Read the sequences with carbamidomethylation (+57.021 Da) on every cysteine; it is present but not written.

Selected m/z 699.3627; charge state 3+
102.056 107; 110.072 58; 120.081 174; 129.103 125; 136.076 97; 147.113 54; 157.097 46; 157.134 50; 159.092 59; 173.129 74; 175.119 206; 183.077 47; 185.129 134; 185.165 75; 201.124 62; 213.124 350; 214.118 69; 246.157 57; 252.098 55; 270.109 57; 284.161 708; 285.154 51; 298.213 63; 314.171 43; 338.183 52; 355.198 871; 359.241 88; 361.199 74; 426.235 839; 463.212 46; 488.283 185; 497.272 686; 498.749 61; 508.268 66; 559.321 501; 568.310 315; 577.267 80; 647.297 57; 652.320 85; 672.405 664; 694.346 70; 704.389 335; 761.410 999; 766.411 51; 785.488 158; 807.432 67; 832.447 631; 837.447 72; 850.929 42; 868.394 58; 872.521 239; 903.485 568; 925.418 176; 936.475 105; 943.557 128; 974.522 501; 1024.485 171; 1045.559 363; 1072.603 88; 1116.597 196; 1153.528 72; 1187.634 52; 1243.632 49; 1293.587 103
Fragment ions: [(175.119, "y1"), (246.157, "y2"), (359.241, "y3"), (488.283, "y4"), (559.321, "y5"), (672.405, "y6"), (785.488, "y7"), (872.521, "y8"), (943.557, "y9"), (1072.603, "y10"), (201.124, "b2"), (338.183, "b3"), (652.320, "b5"), (868.394, "b7"), (925.418, "b8"), (463.212, "b8++"), (1024.485, "b9"), (1153.528, "b10"), (577.267, "b10++"), (1293.587, "b12-H2O"), (647.297, "b12-H2O++"), (173.129, "a2"), (298.213, "int ILA"), (314.171, "int LAE"), (102.056, "immonium E"), (110.072, "immonium H"), (159.092, "immonium W")]
Ranked matches:
  LSHWQSEGVEASILAELAR 0.99
Theoretical neutral mass: 2095.0698 Da
Error: -1.7 ppm
Bond coverage: 15 of 18
Species: Homo sapiens
Precursor neutral mass: 2095.066 Da

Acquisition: Sample organism: Homo sapiens. Recorded for this sample: material: bladder tissue; method: LC-MS/MS, Q Exactive HF. Peptides were produced with trypsin as the protease. Dissociation method: HCD.